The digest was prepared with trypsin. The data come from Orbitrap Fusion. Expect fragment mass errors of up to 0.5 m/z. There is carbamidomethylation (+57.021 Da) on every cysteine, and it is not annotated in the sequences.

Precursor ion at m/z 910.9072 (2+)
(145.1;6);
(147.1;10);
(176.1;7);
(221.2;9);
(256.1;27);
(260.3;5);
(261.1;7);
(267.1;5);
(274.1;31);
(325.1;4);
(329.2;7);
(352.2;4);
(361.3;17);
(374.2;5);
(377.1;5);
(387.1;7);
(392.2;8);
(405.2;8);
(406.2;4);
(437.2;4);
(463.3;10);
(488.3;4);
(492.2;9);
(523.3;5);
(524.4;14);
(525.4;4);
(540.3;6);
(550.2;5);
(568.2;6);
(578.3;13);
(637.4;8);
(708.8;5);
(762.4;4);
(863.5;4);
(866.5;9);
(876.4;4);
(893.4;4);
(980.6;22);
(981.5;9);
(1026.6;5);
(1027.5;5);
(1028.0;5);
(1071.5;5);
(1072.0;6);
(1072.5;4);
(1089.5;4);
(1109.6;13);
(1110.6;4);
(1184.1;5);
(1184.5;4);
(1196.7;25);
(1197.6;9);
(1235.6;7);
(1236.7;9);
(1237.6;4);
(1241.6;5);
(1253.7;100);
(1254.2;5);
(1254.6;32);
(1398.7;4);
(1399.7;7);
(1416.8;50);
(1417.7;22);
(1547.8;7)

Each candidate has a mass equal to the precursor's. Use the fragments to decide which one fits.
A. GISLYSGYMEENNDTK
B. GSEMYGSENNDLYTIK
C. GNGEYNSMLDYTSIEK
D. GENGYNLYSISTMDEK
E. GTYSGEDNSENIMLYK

(B)

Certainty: 99%
Labelled peaks: {"147.1": "y1", "260.3": "y2", "361.3": "y3", "524.4": "y4", "637.4": "y5", "866.5": "y7", "980.6": "y8", "1109.6": "y9", "1196.7": "y10", "1253.7": "y11", "1416.8": "y12", "708.8": "y12++", "1547.8": "y13", "145.1": "b2", "274.1": "b3", "405.2": "b4", "568.2": "b5", "1184.5": "b11", "1235.6": "y11-H2O", "1236.7": "y11-NH3", "1398.7": "y12-H2O", "1399.7": "y12-NH3", "256.1": "b3-H2O", "387.1": "b4-H2O", "550.2": "b5-H2O", "377.1": "a4", "540.3": "a5", "525.4": "y4 13C", "981.5": "y8 13C", "1110.6": "y9 13C", "1197.6": "y10 13C", "1237.6": "y11-NH3 13C", "1417.7": "y12 13C"}